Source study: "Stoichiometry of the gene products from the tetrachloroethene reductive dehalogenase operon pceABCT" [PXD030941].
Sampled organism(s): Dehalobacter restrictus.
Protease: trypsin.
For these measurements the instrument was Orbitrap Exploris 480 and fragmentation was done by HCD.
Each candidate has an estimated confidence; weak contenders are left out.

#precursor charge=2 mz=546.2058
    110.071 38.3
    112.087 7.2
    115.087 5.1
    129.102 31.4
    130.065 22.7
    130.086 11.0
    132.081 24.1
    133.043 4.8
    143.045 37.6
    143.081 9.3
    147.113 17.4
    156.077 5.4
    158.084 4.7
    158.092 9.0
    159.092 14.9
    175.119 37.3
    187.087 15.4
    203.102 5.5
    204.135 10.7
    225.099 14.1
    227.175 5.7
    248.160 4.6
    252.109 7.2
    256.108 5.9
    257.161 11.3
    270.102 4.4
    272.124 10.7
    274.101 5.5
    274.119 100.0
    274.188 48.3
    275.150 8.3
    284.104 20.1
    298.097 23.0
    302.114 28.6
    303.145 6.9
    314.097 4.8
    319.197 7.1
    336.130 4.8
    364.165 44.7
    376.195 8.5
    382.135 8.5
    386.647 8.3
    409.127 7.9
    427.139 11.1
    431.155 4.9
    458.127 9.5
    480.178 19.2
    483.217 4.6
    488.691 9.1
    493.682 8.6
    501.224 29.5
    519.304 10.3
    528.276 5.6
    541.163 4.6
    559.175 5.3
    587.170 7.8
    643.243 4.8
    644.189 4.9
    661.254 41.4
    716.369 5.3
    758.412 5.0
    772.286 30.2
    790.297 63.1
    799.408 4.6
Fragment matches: 110.07: H immonium, 129.10: y1-H2O, 130.09: y1-NH3, 133.04: C(cam) immonium, 147.11: y1, 159.09: W immonium, 204.14: y2, 270.10: C[Carbamidomethyl]H-CO internal, 274.12: a2, 284.10: b2-H2O, 298.10: C[Carbamidomethyl]H internal, 302.11: b2, 364.17: y3, 386.65: y6-H2O 2+, 409.13: EC[Carbamidomethyl]H-H2O internal, 427.14: EC[Carbamidomethyl]H internal, 431.16: b3, 458.13: C[Carbamidomethyl]HC[Carbamidomethyl] internal, 480.18: y7-NH3 2+, 483.22: y4-H2O, 488.69: y7 2+, 501.22: y4, 587.17: EC[Carbamidomethyl]HC[Carbamidomethyl] internal, 661.25: y5, 772.29: y6-H2O, 790.30: y6
Peptide matches:
1. DWEC[Carbamidomethyl]HC[Carbamidomethyl]GK (confidence 99%)
PTMs: carbamidomethylation on C4 and carbamidomethylation on C6 | Chemical formula: C44H62N14O15S2 | Calculated monoisotopic mass: 1090.3960 Da | Precursor mass error: +0.9 ppm | Share of listed intensity explained: 60% | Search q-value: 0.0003 | Organism: Dehalobacter restrictus | Order not fixed by the main ion series: none